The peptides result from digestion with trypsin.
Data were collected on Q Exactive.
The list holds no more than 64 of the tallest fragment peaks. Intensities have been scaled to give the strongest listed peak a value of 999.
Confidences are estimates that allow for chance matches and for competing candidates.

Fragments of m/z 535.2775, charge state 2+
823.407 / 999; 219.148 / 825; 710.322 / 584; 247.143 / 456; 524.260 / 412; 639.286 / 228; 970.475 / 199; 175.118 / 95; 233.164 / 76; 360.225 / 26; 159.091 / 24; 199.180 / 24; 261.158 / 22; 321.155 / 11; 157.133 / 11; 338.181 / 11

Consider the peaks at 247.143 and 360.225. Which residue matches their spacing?
The distance between the peaks is 113.082, which fits the residue mass of leucine or isoleucine (L/I), 113.084.

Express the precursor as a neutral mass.
By the relation M = (m/z − 1.00728) × 2, M is 1068.540 Da.

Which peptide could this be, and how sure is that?
VFLADWYR, probability 0.99

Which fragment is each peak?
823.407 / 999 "y6"; 219.148 / 825 "a2"; 710.322 / 584 "y5"; 247.143 / 456 "b2"; 524.260 / 412 "y3"; 639.286 / 228 "y4"; 970.475 / 199 "y7"; 175.118 / 95 "y1"; 233.164 / 76 "internal-FL-CO"; 360.225 / 26 "b3"; 159.091 / 24 "imm(W)"; 199.180 / 24 "unknown"; 261.158 / 22 "internal-FL"; 321.155 / 11 "y2-NH3"; 157.133 / 11 "unknown"; 338.181 / 11 "y2"